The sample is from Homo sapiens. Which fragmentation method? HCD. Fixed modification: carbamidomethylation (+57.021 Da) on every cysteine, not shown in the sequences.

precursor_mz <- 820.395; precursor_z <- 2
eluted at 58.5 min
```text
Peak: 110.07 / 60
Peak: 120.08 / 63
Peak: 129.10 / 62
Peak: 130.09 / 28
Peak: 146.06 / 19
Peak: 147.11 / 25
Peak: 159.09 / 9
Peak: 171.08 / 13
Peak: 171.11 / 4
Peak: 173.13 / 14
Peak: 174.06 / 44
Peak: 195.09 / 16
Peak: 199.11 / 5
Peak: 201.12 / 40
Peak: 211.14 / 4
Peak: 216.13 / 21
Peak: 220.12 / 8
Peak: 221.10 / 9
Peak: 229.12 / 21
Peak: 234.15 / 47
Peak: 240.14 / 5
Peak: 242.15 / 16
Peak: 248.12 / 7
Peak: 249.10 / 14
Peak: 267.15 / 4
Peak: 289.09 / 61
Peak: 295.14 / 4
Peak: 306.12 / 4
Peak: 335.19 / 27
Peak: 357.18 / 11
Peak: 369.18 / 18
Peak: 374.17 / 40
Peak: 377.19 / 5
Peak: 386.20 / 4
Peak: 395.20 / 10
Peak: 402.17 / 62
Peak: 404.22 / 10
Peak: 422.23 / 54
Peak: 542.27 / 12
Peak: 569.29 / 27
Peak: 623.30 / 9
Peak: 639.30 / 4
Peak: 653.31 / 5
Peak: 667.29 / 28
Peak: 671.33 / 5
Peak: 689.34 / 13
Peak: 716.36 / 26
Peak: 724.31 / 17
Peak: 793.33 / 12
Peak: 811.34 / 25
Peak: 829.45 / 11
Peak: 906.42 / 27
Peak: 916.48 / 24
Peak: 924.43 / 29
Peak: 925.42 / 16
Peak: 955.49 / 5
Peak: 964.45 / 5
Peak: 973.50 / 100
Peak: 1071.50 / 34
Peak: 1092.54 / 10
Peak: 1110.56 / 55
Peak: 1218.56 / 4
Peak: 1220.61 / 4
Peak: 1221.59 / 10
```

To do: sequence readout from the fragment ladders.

Taking the precursor at m/z 820.395 with its charge of 2+, we get a neutral mass of 1638.775 Da.

y ladder from the C-terminus, baseline water + proton = 19.018:
y1 147.11: +128.09 = K
y2 234.15: +87.04 = S
y3 335.19: +101.04 = T
y4 422.23: +87.04 = S
y5 569.29: +147.06 = F
y6 716.36: +147.07 = F
y7 829.45: +113.09 = L/I
y8 916.48: +87.03 = S
y9 973.50: +57.02 = G
y10 1110.56: +137.06 = H
From the final y ion to the full peptide (MH+): 529.22 = an unassigned stretch

b-ion series, N-terminus onward, starting at 1.007 (a proton):
b1 174.06: +173.05 = M with the terminal +42.01
b2 289.09: +115.03 = D
b3 402.17: +113.08 = L/I
b5 667.29: +265.12 = tentatively H + Q, order unknown
b6 724.31: +57.02 = G
b7 811.34: +87.03 = S
b8 924.43: +113.09 = L/I
b9 1071.50: +147.07 = F
b10 1218.56: +147.06 = F

Across the two ladders, b 402.17 to the complement of y 1110.56: 128.06 = Q

The peptide matched here is [+42.0106]-MDLQHGSLFFSTSK; its mass is calculated as 1638.771 Da. The masses do not tell L from I, so that choice is not read from the ladders.

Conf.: near certain
Peak identities: 973.50 is y9+, 120.08 is immonium F, 402.17 is b3+, 129.10 is y1-H2O+, 289.09 is b2+, 110.07 is immonium H, 1110.56 is y10+, 422.23 is y4+, 234.15 is y2+, 174.06 is b1+, 201.12 is int SL, 374.17 is a3+, 1071.50 is b9+, 924.43 is b8+, 130.09 is y1-NH3+, 667.29 is b5+, 335.19 is y3+, 906.42 is b8-H2O+, 569.29 is y5+, 716.36 is y6+, 147.11 is y1+, 811.34 is b7+, 916.48 is y8+, 216.13 is y2-H2O+, 229.12 is int DL, 146.06 is a1+, 724.31 is b6+, 242.15 is int LQ, 195.09 is int HG, 173.13 is int SL-CO, 793.33 is b7-H2O+, 829.45 is y7+, 357.18 is int DLQ, 395.20 is int HGSL, 1221.59 is y11-NH3+, 404.22 is y4-H2O+, 653.31 is b11++, 955.49 is y9-H2O+, 1218.56 is b10+, 1220.61 is y11-H2O+, 295.14 is int FF, 267.15 is int FF-CO